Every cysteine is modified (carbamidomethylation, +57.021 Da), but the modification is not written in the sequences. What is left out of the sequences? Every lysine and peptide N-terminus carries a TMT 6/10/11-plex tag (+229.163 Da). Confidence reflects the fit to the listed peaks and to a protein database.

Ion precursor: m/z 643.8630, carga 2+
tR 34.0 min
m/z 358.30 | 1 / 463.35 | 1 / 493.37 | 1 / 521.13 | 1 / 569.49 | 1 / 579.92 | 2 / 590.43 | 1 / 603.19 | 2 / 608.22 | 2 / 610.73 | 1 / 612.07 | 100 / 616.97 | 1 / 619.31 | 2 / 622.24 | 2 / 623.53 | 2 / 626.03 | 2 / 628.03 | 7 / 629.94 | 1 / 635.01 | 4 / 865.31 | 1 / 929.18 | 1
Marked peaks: 619.31 y4 | 635.01 p-H2O 2+
Peptide matches: {"QYM[Oxidation]GVSK": 0.90}
Molecular formula: C51[13C]8H97N11[15N]2O16S; Calculated monoisotopic mass: 1285.7106 Da; Error: +0.7 ppm; Backbone bonds with an ion: 1 of 6; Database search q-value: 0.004; Protein: U3 small nucleolar RNA-associated protein 4 homolog (UTP4, Q969X6); Neutral mass: 1285.711 Da; Residues the ladder does not order: Q1-M3, G4-K7

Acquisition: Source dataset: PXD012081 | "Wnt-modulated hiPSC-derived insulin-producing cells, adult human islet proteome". Sample organism: Homo sapiens. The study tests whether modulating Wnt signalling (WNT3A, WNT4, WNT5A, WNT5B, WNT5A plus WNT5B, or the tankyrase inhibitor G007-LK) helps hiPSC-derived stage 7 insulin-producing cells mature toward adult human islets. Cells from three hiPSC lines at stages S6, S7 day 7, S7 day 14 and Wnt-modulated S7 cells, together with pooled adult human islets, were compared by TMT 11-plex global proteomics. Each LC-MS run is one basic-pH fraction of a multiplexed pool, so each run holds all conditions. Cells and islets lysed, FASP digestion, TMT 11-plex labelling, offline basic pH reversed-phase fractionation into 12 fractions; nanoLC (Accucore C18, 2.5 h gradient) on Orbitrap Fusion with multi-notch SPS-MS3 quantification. Sample conditions: run type: fraction series; material: hiPSC-derived pancreatic endocrine cells and adult pancreatic islets (mixed in TMT pool); extract: basic pH reversed-phase peptide fraction. For digestion, trypsin was used. The spectra come from Orbitrap Fusion, and fragmentation was by CID. Fragment masses are of low resolution, good to about 0.5 m/z.